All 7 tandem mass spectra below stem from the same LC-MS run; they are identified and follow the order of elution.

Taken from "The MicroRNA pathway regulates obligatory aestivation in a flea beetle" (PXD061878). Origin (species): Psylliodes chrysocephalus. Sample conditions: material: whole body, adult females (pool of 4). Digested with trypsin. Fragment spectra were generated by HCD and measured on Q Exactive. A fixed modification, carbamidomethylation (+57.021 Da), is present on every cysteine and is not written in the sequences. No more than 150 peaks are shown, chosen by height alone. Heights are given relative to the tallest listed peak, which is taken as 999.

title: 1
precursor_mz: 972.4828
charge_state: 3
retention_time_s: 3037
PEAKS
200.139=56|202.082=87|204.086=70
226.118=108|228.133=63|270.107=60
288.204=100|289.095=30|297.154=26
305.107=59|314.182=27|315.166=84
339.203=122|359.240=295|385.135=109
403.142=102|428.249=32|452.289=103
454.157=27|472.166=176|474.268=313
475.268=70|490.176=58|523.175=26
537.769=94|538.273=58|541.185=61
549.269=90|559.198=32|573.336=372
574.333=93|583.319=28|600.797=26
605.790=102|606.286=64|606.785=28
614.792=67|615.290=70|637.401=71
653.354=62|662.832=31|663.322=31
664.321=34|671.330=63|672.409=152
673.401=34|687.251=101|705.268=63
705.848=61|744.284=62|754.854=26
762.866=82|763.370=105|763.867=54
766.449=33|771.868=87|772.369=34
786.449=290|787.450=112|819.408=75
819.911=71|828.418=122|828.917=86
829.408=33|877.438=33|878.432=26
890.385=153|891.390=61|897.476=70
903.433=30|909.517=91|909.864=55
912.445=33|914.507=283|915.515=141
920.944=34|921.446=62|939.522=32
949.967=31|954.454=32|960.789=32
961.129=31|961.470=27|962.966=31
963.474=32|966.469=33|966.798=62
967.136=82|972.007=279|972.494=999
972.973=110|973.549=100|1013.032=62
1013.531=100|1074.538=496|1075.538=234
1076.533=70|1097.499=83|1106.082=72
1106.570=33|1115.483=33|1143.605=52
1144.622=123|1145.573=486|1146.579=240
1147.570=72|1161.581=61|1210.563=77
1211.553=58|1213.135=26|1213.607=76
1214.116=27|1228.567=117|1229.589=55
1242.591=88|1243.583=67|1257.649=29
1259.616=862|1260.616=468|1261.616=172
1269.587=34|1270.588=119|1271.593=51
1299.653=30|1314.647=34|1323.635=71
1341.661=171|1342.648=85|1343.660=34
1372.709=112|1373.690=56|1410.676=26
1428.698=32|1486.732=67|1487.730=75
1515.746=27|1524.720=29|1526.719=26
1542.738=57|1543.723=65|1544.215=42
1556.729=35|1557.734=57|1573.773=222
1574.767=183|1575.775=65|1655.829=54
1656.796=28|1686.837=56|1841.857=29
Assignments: 288.20 y2; 359.24 y3; 474.27 y4; 573.34 y5; 672.41 y6; 786.45 y7; 914.51 y8; 1074.54 y9; 537.77 y9(2+); 1145.57 y10; 1259.62 y11; 1372.71 y12; 1486.73 y13; 1573.77 y14; 1686.84 y15; 1013.03 y18(2+); 1213.14 y22(2+); 403.14 b4; 490.18 b5; 705.27 b7; 890.39 b9; 1115.48 b11; 1228.57 b12; 614.79 b12(2+); 1341.66 b13; 671.33 b13(2+); 1428.70 b14; 1542.74 b15; 771.87 b15(2+); 1655.83 b16; 828.42 b16(2+); 920.94 b18(2+); 897.48 y8-NH3; 1242.59 y11-NH3; 1556.73 y14-NH3; 270.11 b3-H2O; 385.14 b4-H2O; 472.17 b5-H2O; 559.20 b6-H2O; 687.25 b7-H2O; 744.28 b8-H2O; 1097.50 b11-H2O; 1210.56 b12-H2O; 605.79 b12-H2O(2+); 1323.64 b13-H2O; 662.83 b13-NH3(2+); 1410.68 b14-H2O; 705.85 b14-H2O(2+); 1524.72 b15-H2O; 762.87 b15-H2O(2+); 763.37 b15-NH3(2+); 819.41 b16-H2O(2+); 912.45 b18-NH3(2+); 1269.59 b24-H2O(2+); 966.47 precursor-NH3(3+); 200.14 int. NI-CO; 202.08 int. SN; 226.12 int. PQ; 228.13 int. NI; 289.10 int. CQ; 297.15 int. ISN-H2O; 314.18 int. QGK; 315.17 int. ISN; 339.20 int. PQL; 428.25 int. LISN; 452.29 int. PQLI; 475.27 y4+i; 538.27 y9(2+)+i; 606.29 b12-H2O(2+)+i; 606.79 b12-H2O(2+)+2i; 615.29 b12(2+)+i; 763.87 b15-NH3(2+)+i; 772.37 b15(2+)+i; 787.45 y7+i; 819.91 b16-H2O(2+)+i; 828.92 b16(2+)+i; 891.39 b9+i; 915.52 y8+i; 921.45 b18(2+)+i; 966.80 precursor-NH3(3+)+i; 967.14 precursor-NH3(3+)+2i; 1013.53 y18(2+)+i; 1075.54 y9+i; 1076.53 y9+2i; 1146.58 y10+i; 1243.58 y11-NH3+i; 1260.62 y11+i; 1261.62 y11+2i; 1487.73 y13+i; 1557.73 y14-NH3+i; 1574.77 y14+i; 1575.78 y14+2i
Peptide: EGTDSSQGKPQLISNINACQNVVDAIR with an M+1 precursor
Chance of being right: 0.90
Bonds covered: 19 of 26
Stretches of unproven order: E1-D4, S6-Q7, G8-K9, P10-Q11, I26-R27

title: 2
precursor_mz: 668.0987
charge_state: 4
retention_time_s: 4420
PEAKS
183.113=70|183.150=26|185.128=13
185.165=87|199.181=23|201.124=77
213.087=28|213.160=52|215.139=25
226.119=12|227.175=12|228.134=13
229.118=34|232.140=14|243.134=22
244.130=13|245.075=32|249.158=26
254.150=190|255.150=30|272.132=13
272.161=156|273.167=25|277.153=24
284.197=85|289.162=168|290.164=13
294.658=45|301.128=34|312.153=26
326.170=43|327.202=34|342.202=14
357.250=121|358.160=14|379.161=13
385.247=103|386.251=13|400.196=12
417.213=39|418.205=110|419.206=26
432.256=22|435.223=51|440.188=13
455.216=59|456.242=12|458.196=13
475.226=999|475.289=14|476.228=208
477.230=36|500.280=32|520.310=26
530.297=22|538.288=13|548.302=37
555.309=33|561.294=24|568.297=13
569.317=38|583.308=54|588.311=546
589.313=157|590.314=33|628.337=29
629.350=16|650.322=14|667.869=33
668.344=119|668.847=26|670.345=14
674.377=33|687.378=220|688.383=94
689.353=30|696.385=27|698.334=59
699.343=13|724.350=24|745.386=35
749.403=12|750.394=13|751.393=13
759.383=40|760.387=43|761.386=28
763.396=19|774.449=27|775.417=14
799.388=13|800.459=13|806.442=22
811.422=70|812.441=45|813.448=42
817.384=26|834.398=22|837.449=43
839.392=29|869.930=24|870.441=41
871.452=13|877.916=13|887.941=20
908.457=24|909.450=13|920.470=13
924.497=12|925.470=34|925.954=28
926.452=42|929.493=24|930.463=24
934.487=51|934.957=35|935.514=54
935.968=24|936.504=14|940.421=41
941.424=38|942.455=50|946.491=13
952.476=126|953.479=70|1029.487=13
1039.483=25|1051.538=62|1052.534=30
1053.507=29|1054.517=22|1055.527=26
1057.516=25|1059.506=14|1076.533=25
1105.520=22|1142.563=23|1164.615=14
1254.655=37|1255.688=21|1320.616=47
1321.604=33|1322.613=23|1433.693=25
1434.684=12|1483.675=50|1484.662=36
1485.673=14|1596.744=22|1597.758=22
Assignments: 232.14 y2; 289.16 y3; 418.21 y4; 475.23 y5; 588.31 y6; 294.66 y6(2+); 687.38 y7; 800.46 y8; 929.49 y9; 1254.66 y12; 749.40 y14(2+); 201.12 b2; 272.16 b3; 385.25 b4; 548.30 b5; 763.40 b8; 926.45 b9; 1057.52 b10; 812.44 b15(2+); 869.93 b16(2+); 272.13 y3-NH3; 400.20 y4-H2O; 458.20 y5-NH3; 670.35 y7-NH3; 456.24 y9-H2O(2+); 1051.54 y20-H2O(2+); 183.11 b2-H2O; 254.15 b3-H2O; 530.30 b5-H2O; 745.39 b8-H2O; 908.46 b9-H2O; 1039.48 b10-H2O; 925.47 b17-H2O(2+); 925.95 b17-NH3(2+); 357.25 a4; 520.31 a5; 185.13 int. AI; 185.17 int. IV-CO; 213.16 int. IV; 215.14 int. EI-CO; 229.12 int. LD; 243.13 int. EI; 244.13 int. DK; 245.08 int. DE; 249.16 int. IY-CO; 277.15 int. IY; 326.17 int. PID; 342.20 int. EIV; 358.16 int. IDE; 379.16 int. YGGT; 435.22 int. SAIY; 455.22 int. PIDE; 568.30 int. PIDEI; 273.17 b3+i; 290.16 y3+i; 386.25 b4+i; 419.21 y4+i; 476.23 y5+i; 477.23 y5+2i; 589.31 y6+i; 590.31 y6+2i; 688.38 y7+i
Peptide: LSAIYGGTYMLDKPIDEIVLGEGGR with an M+2 precursor
Chance of being right: 0.99
Bonds covered: 18 of 24
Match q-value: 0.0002
Stretches of unproven order: L1-S2, G6-T8, D12-K13, P14-I15, G24-R25

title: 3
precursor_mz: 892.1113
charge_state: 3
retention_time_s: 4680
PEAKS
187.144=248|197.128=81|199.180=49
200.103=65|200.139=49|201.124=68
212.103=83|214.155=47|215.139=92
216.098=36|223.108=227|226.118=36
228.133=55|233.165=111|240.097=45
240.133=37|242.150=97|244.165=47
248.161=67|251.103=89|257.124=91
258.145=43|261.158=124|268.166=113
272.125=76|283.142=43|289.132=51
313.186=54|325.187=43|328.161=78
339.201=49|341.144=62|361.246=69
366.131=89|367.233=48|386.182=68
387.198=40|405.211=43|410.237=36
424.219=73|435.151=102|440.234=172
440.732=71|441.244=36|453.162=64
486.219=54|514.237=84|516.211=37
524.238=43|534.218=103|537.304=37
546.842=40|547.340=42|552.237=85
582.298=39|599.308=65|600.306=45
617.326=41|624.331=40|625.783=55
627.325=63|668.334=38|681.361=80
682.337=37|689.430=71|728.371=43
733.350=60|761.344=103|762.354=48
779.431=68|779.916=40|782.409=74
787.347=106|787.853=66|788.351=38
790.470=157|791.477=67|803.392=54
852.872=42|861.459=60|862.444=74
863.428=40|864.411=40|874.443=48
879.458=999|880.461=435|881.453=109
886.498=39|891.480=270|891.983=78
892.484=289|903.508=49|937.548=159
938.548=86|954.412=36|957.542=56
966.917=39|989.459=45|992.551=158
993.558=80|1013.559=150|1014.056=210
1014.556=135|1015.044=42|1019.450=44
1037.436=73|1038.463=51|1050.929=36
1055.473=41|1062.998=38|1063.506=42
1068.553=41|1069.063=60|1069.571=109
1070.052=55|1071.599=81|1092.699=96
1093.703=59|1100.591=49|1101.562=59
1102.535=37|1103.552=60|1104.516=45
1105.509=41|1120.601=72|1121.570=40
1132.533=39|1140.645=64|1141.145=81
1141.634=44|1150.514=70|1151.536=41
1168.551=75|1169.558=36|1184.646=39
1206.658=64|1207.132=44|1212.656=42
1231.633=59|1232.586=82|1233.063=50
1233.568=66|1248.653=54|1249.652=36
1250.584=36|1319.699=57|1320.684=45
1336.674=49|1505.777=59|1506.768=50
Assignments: 261.16 y2; 424.22 y3; 537.30 y4; 624.33 y5; 681.36 y6; 782.41 y7; 879.46 y8; 440.23 y8(2+); 992.55 y9; 1120.60 y10; 1248.65 y11; 1319.70 y12; 1505.78 y13; 251.10 b2; 366.13 b3; 453.16 b4; 552.24 b5; 954.41 b9; 1055.47 b10; 1168.55 b11; 861.46 y8-H2O; 862.44 y8-NH3; 1231.63 y11-NH3; 435.15 b4-H2O; 534.22 b5-H2O; 1037.44 b10-H2O; 1150.51 b11-H2O; 223.11 a2; 524.24 a5; 240.13 int. GSL-H2O; 258.15 int. GSL; 328.16 int. AQQ; 339.20 int. QIP; 386.18 int. WAQ; 441.24 int. AQQI; 440.73 y8(2+)+i; 880.46 y8+i; 993.56 y9+i; 1169.56 b11+i; 1249.65 y11+i; 1506.77 y13+i
Peptide: SYDSVSSDITIWAQQIPTGSLYNK with an M+1 precursor
Chance of being right: 0.99
Bonds covered: 18 of 23
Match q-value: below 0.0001
Stretches of unproven order: S1-Y2, S6-I9, N23-K24

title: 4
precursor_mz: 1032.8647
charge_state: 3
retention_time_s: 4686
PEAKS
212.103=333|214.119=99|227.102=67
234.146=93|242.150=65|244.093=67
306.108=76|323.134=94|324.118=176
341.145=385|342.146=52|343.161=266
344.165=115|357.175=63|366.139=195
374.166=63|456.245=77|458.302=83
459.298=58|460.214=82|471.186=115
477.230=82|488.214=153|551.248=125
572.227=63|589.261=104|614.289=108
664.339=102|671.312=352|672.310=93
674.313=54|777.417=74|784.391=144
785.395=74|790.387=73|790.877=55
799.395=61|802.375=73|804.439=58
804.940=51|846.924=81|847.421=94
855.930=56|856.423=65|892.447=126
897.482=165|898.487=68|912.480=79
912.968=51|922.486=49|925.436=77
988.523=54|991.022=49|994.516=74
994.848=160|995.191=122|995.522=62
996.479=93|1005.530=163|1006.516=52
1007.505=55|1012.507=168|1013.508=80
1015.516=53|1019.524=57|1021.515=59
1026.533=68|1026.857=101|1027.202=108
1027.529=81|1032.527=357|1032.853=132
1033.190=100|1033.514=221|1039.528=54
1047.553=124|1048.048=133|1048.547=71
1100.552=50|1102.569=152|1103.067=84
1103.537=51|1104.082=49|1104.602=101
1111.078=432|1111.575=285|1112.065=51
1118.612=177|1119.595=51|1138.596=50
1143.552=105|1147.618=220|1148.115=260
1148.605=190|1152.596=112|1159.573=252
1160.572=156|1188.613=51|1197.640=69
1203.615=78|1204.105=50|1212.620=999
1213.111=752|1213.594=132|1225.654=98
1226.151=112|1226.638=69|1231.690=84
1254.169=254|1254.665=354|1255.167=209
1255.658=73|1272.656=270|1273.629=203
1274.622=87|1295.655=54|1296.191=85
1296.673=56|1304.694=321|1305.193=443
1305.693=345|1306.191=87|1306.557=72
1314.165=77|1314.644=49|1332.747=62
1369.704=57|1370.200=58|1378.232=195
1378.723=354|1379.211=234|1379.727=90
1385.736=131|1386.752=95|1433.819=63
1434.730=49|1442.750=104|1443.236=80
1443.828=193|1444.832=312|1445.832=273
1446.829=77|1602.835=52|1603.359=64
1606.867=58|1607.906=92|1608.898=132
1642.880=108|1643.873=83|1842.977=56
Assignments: 234.15 y2; 477.23 y4; 614.29 y5; 671.31 y6; 784.39 y7; 897.48 y8; 1012.51 y9; 1159.57 y10; 1272.66 y11; 1385.74 y12; 1642.88 y15; 1842.98 y17; 1047.55 y20(2+); 1147.62 y22(2+); 1225.65 y24(2+); 1254.17 y25(2+); 1304.69 y26(2+); 1378.23 y27(2+); 1442.75 y28(2+); 994.52 y29(3+); 212.10 b2; 341.15 b3; 488.21 b4; 589.26 b5; 802.38 b8; 799.40 b17(2+); 855.93 b18(2+); 912.48 b19(2+); 1296.19 y26-NH3(2+); 1369.70 y27-NH3(2+); 323.13 b3-H2O; 324.12 b3-NH3; 471.19 b4-NH3; 572.23 b5-NH3; 790.39 b17-H2O(2+); 790.88 b17-NH3(2+); 846.92 b18-H2O(2+); 847.42 b18-NH3(2+); 1026.53 precursor-H2O(3+); 1032.53 precursor(3+); 214.12 int. GGV; 227.10 int. PE; 244.09 int. QD; 342.15 b3+i; 672.31 y6+i; 785.40 y7+i; 898.49 y8+i; 994.85 y29(3+)+i; 995.19 y29(3+)+2i; 995.52 y29(3+)+3i; 1013.51 y9+i; 1032.85 precursor(3+)+i; 1033.19 precursor(3+)+2i; 1048.05 y20(2+)+i; 1048.55 y20(2+)+2i; 1148.12 y22(2+)+i; 1160.57 y10+i; 1226.15 y24(2+)+i; 1254.67 y25(2+)+i; 1255.17 y25(2+)+2i; 1255.66 y25(2+)+3i; 1305.19 y26(2+)+i; 1305.69 y26(2+)+2i; 1306.19 y26(2+)+3i; 1370.20 y27-NH3(2+)+i; 1378.72 y27(2+)+i; 1643.87 y15+i
Peptide: NPEFTGGVSLGGHSLGSLILFDLLGHQDSK with an M+1 precursor
Chance of being right: 0.99
Bonds covered: 21 of 29
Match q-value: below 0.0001
Stretches of unproven order: G7-V8, S9-L10, G11-H13, S14-L15, G16-S17, Q27-D28, S29-K30

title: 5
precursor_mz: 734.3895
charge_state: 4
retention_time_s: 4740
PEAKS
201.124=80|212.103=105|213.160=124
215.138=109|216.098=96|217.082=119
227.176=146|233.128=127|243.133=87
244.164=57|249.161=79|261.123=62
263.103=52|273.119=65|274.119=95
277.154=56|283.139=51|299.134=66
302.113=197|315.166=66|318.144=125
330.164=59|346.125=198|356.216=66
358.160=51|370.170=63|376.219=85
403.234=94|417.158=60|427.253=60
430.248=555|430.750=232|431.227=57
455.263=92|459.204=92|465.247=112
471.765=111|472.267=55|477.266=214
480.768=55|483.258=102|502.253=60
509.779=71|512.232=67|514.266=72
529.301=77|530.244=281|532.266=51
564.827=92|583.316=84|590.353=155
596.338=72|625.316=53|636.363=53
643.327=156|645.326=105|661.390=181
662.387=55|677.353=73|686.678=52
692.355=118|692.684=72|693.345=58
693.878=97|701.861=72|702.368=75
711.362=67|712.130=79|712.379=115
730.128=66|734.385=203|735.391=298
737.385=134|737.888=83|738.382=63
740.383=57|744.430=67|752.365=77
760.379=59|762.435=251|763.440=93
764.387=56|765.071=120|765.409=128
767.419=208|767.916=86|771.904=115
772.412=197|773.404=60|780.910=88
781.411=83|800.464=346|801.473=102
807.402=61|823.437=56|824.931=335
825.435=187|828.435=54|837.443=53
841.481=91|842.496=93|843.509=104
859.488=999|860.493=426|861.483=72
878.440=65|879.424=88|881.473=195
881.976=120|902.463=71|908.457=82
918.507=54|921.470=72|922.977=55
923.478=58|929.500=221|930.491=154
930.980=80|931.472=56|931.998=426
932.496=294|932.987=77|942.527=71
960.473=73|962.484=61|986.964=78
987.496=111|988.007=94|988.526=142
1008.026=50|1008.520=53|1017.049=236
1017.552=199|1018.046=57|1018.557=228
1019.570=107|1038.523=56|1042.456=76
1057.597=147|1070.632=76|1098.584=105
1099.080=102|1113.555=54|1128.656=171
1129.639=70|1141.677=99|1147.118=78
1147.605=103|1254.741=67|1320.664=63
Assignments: 376.22 y3; 477.27 y4; 590.35 y5; 661.39 y6; 762.44 y7; 859.49 y8; 430.25 y8(2+); 480.77 y9(2+); 283.14 b3; 370.17 b4; 483.26 b5; 596.34 b6; 711.36 b7; 645.33 b12(2+); 701.86 b13(2+); 737.39 b14(2+); 780.91 b15(2+); 837.44 b16(2+); 930.49 b18(2+); 987.50 b19(2+); 744.43 y7-H2O; 841.48 y8-H2O; 942.53 y9-H2O; 471.77 y9-H2O(2+); 465.25 b5-H2O; 693.35 b7-H2O; 764.39 b8-H2O; 771.90 b15-H2O(2+); 828.44 b16-H2O(2+); 921.47 b18-H2O(2+); 455.26 a5; 273.12 int. GNT; 299.13 int. PNS; 315.17 int. NSL; 330.16 int. SLE; 430.75 y8(2+)+i; 472.27 y9-H2O(2+)+i; 702.37 b13(2+)+i; 737.89 b14(2+)+i; 763.44 y7+i; 772.41 b15-H2O(2+)+i; 781.41 b15(2+)+i; 860.49 y8+i
Peptide: APNSLLDALEQHLASLEGNTPTAITTQK with an M+1 precursor
Chance of being right: 0.98
Bonds covered: 18 of 27
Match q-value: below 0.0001
Stretches of unproven order: A1-N3, A8-H12, E17-G18, T26-K28

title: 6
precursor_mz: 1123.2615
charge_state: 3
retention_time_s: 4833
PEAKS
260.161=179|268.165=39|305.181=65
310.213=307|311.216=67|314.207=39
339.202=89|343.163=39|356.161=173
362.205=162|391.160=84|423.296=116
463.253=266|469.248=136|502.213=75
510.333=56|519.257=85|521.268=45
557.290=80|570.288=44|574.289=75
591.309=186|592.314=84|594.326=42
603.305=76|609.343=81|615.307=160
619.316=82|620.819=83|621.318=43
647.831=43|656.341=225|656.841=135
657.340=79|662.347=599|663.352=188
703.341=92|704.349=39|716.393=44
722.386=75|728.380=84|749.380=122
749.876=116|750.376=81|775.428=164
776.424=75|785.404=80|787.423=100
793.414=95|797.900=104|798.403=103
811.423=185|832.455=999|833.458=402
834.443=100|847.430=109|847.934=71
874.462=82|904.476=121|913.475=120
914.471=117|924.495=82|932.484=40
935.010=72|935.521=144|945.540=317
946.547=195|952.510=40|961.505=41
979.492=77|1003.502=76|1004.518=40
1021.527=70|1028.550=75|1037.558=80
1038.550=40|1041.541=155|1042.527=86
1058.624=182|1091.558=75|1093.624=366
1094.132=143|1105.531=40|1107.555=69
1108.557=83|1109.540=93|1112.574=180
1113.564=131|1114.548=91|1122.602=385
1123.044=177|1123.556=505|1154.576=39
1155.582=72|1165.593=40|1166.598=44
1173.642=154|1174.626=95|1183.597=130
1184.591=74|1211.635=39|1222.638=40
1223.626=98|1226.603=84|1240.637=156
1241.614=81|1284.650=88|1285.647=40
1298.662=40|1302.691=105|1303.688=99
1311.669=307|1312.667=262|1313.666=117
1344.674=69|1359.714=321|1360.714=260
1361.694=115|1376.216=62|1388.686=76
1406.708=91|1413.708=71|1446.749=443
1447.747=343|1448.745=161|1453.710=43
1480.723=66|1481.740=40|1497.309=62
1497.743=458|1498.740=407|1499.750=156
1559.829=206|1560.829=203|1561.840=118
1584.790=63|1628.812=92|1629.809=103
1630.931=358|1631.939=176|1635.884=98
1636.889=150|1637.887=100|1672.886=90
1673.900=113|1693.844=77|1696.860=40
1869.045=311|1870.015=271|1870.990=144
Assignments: 305.18 y3; 362.21 y4; 463.25 y5; 591.31 y6; 662.35 y7; 775.43 y8; 832.46 y9; 945.54 y10; 1058.62 y11; 1173.64 y12; 1302.69 y13; 1359.71 y14; 1446.75 y15; 1559.83 y16; 1672.89 y17; 1869.05 y19; 935.01 y19(2+); 391.16 b4; 519.26 b5; 703.34 b7; 913.48 b9; 1041.54 b10; 521.27 b10(2+); 1112.57 b11; 1240.64 b12; 620.82 b12(2+); 1311.67 b13; 656.34 b13(2+); 1497.74 b14; 749.38 b14(2+); 797.90 b15(2+); 1693.84 b16; 847.43 b16(2+); 1154.58 b22(2+); 574.29 y6-NH3; 343.16 b7-H2O(2+); 1222.64 b12-H2O; 1223.63 b12-NH3; 647.83 b13-NH3(2+); 1480.72 b14-NH3; 1122.60 precursor(3+); 310.21 int. PVL; 314.21 int. LLS; 339.20 int. PIQ; 423.30 int. PVLL; 594.33 int. PSPIQA; 311.22 int. PVL+i; 592.31 y6+i; 621.32 b12(2+)+i; 656.84 b13(2+)+i; 657.34 b13(2+)+2i; 663.35 y7+i; 704.35 b7+i; 749.88 b14(2+)+i; 750.38 b14(2+)+2i; 776.42 y8+i; 798.40 b15(2+)+i; 833.46 y9+i; 847.93 b16(2+)+i; 914.47 b9+i; 946.55 y10+i; 1303.69 y13+i; 1312.67 b13+i; 1313.67 b13+2i; 1360.71 y14+i; 1447.75 y15+i; 1448.75 y15+2i; 1498.74 b14+i; 1499.75 b14+2i; 1560.83 y16+i; 1561.84 y16+2i; 1673.90 y17+i
Peptide: AGFDKPSPIQAQAWPVLLSGEDLIGIAQTGTGK with an M+2 precursor
Chance of being right: 0.99
Bonds covered: 25 of 32
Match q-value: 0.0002
Stretches of unproven order: A1-D4, P6-S7, P8-I9, T31-K33

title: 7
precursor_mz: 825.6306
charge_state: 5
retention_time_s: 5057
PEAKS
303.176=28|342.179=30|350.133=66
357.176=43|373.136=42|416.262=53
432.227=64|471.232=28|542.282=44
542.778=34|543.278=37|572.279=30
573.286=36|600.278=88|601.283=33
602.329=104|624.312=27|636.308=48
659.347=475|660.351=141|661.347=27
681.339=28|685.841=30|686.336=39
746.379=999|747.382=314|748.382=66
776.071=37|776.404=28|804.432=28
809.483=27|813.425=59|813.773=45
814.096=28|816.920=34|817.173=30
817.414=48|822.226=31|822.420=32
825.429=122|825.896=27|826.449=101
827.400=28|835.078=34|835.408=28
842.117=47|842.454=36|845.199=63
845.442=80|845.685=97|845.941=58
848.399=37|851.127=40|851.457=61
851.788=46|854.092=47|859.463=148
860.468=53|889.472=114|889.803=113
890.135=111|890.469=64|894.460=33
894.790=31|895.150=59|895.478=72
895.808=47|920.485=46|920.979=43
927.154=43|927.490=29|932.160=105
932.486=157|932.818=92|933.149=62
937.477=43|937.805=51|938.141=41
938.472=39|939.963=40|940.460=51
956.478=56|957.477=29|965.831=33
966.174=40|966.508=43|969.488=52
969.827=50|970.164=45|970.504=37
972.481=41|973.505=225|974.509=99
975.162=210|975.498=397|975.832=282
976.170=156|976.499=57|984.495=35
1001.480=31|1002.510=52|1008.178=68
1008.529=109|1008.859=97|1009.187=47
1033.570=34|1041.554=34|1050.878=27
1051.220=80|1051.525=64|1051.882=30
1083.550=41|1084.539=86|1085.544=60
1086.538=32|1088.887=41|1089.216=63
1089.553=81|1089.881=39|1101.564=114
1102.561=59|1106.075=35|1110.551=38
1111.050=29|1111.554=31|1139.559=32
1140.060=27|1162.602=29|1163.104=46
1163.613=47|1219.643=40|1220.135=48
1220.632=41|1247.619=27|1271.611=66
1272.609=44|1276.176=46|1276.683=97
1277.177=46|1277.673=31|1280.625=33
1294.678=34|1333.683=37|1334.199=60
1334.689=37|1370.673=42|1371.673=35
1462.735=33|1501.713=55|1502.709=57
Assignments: 303.18 y2; 416.26 y3; 602.33 y5; 659.35 y6; 746.38 y7; 859.46 y8; 973.51 y9; 1101.56 y10; 1051.22 y28(3+); 350.13 b3; 600.28 b5; 543.28 b9(2+); 1271.61 b11; 636.31 b11(2+); 1370.67 b12; 685.84 b12(2+); 1501.71 b13; 920.49 b16(2+); 1163.10 b20(2+); 1219.64 b21(2+); 813.43 b21(3+); 1276.18 b22(2+); 851.13 b22(3+); 1333.68 b23(2+); 889.47 b23(3+); 932.16 b24(3+); 975.16 b25(3+); 1008.18 b26(3+); 1050.88 b27(3+); 1088.89 b28(3+); 956.48 y9-NH3; 1083.55 y10-H2O; 1084.54 y10-NH3; 542.28 y10-H2O(2+); 572.28 a5; 825.43 precursor(5+); 342.18 int. VQN; 357.18 int. IDQ; 373.14 int. DQE; 542.78 y10-H2O(2+)+i; 573.29 a5+i; 601.28 b5+i; 660.35 y6+i; 747.38 y7+i; 748.38 y7+2i; 851.46 b22(3+)+i; 851.79 b22(3+)+2i; 860.47 y8+i; 889.80 b23(3+)+i; 890.14 b23(3+)+2i; 890.47 b23(3+)+3i; 920.98 b16(2+)+i; 957.48 y9-NH3+i; 974.51 y9+i; 975.50 b25(3+)+i; 975.83 b25(3+)+2i; 976.17 b25(3+)+3i; 1085.54 y10-NH3+i; 1086.54 y10-NH3+2i; 1089.22 b28(3+)+i; 1089.55 b28(3+)+2i; 1089.88 b28(3+)+3i; 1102.56 y10+i; 1163.61 b20(2+)+i; 1220.14 b21(2+)+i; 1220.63 b21(2+)+2i; 1272.61 b11+i; 1276.68 b22(2+)+i; 1277.18 b22(2+)+2i; 1277.67 b22(2+)+3i; 1371.67 b12+i; 1502.71 b13+i
Peptide: DAYIHPQFIADVMKPLKIEDIIDQEVQNLSGGELQR with an M+1 precursor
Chance of being right: 0.95
Bonds covered: 22 of 35
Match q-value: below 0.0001
Stretches of unproven order: D1-Y3, I4-H5, P6-F8, A10-D11, K14-L16, K17-D20, G32-E33, Q35-R36